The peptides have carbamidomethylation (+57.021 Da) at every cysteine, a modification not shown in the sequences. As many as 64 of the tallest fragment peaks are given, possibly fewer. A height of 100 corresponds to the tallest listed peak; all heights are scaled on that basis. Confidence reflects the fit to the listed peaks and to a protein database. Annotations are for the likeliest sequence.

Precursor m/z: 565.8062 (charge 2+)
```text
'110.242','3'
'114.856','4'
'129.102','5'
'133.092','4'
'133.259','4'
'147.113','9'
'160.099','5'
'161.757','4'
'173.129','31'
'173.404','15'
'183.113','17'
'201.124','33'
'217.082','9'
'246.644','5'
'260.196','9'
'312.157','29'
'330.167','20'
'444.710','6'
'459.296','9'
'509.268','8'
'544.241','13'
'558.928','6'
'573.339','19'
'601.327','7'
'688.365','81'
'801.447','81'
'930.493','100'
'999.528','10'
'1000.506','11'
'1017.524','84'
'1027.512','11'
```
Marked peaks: 147.11 y1 +K | 260.20 y2 +L | 459.30 y4 +AQ | 573.34 y5 +N | 688.37 y6 +D | 801.45 y7 +L | 930.49 y8 +E | 1017.52 y9 +S | 509.27 y9 2+ | 201.12 b2 +LS | 330.17 b3 +E | 129.10 y1-H2O | 1000.51 y9-NH3 | 183.11 b2-H2O | 312.16 b3-H2O | 173.13 a2 | 217.08 internal SE
Interpretation: LSELDNAQLK (0.99)
Theoretical neutral mass: 1129.5979 Da
Error: -0.0 ppm
Share of listed intensity explained: 85%
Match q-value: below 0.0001
Protein: VWFA domain-containing protein (FEAC_18880, A0A0D8FTX2)
Protein's organism: Ferrimicrobium acidiphilum
Observed mass: 1129.598 Da

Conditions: Organism of origin: Ferrimicrobium acidiphilum DSM 19497. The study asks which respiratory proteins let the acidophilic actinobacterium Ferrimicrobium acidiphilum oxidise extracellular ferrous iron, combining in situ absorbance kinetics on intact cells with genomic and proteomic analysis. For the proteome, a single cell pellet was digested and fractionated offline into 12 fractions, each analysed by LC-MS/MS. Experimental condition: strain: DSM 19497; material: cells. The digesting enzyme was trypsin. These are HCD spectra acquired on Orbitrap Fusion.